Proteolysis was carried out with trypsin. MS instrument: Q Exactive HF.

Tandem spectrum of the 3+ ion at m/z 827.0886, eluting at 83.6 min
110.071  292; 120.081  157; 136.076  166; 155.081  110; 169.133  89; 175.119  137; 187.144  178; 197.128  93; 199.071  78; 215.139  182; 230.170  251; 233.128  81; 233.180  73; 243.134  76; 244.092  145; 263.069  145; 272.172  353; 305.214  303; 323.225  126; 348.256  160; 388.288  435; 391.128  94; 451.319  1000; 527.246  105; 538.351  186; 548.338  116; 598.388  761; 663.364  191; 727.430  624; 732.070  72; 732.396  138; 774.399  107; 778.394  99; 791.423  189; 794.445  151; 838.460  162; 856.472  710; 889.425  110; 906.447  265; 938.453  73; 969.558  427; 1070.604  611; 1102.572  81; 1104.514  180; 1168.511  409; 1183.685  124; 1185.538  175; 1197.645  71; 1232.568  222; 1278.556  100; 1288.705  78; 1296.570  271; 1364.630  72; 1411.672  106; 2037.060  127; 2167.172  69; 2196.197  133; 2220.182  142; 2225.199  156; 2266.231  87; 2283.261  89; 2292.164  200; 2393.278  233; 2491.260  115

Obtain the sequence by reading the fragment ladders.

Precursor: m/z 827.0886; charge: 3+; neutral mass: 2478.244 Da.

y-ion ladder, read starting at the C-terminus, from H2O plus a proton (19.018):
y1 451.319: +432.301 = K(+304.21)
y2 598.388: +147.069 = F
y3 727.430: +129.042 = E
y4 856.472: +129.042 = E
y5 969.558: +113.086 = L/I
y6 1070.604: +101.046 = T
y7 1183.685: +113.081 = L/I
Last y -> MH+ (whole peptide): 1295.57 = unidentified residues

From a start of one proton (1.007), the b ions read from the N-terminal end:
b2 263.069: +262.062 = maybe D + M(+15.99), or M + M; order not shown
b3 391.128: +128.059 = Q
b5 938.453: +547.325 = maybe D + K(+304.21); order not shown
b7 1168.511: +230.058 = possibly D + D
b8 1296.570: +128.059 = Q

From these steps alone: [gap 262.062]Q[gap 547.325][gap 230.058]QLTLEEFK[+304.2071]. Leu and Ile weigh the same, so both are written L.

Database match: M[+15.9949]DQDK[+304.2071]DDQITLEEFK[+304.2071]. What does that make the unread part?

M[+15.9949]D weighs 262.062, for the gap of 262.062.
DK[+304.2071] weighs 547.329, for the gap of 547.325.
DD weighs 230.054, for the gap of 230.058.
The peptide's calculated mass is 2478.245 Da.

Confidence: 99%
Peak labels: immonium F at 120.081 | int. IT-CO at 187.144 | int. IT-H2O at 197.128 | b2-CH4SO at 199.071 | int. IT at 215.139 | int. LE at 243.134 | int. DQ at 244.092 | b2 at 263.069 | tag ion at 305.214 | b3 at 391.128 | y1 at 451.319 | b6^2 at 527.246 | int. DK[+304.2071] at 548.338 | y2 at 598.388 | int. DK[+304.2071]D at 663.364 | y3 at 727.430 | int. DK[+304.2071]DD at 778.394 | int. DQDK[+304.2071] at 791.423 | y4-H2O at 838.460 | y4 at 856.472 | b5 at 938.453 | y5 at 969.558 | y6 at 1070.604 | b7-CH4SO at 1104.514 | b7 at 1168.511 | y7 at 1183.685 | b8-CH4SO at 1232.568 | b8-H2O at 1278.556 | b8 at 1296.570